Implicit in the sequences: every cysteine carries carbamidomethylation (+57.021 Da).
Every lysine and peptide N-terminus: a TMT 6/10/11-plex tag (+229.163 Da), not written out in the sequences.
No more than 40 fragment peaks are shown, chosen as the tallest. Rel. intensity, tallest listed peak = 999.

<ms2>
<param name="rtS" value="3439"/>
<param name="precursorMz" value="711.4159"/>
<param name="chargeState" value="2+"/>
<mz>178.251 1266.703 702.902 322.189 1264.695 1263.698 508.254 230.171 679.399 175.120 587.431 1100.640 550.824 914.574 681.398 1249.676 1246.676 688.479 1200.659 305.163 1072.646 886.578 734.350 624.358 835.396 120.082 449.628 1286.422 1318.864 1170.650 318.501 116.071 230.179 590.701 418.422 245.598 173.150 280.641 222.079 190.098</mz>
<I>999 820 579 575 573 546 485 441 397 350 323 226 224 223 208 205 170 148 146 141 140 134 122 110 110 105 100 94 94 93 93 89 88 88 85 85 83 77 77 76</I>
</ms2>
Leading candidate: KTPEGEFR
How sure: highly likely
Modified residues: only the fixed ones | Formula: C58[13C]8H106N14[15N]2O18 | Share of listed intensity explained: 46% | Backbone bonds with an ion: 5 of 7 | Organism: Desulfitobacterium hafniense
Ions assigned:
y1 175.12
y2 322.19
y4 508.25
y6 734.35
y7 835.40
b1 587.43
b2 688.48
b4 914.57
b6 1100.64
b6++ 550.82
b7++ 624.36
y2-NH3 305.16
a4 886.58
a6 1072.65
parent-NH3++ 702.90
immonium F 120.08
cleaved tag 230.17

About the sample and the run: Sampled organism(s): Desulfitobacterium hafniense DCB-2. The sample: strain: DCB-2; material: cells; extract: OFF-Gel peptide fraction; fraction: 08. Peptides were generated by digestion with trypsin. Fragmentation by HCD; spectra measured on Orbitrap Fusion Lumos.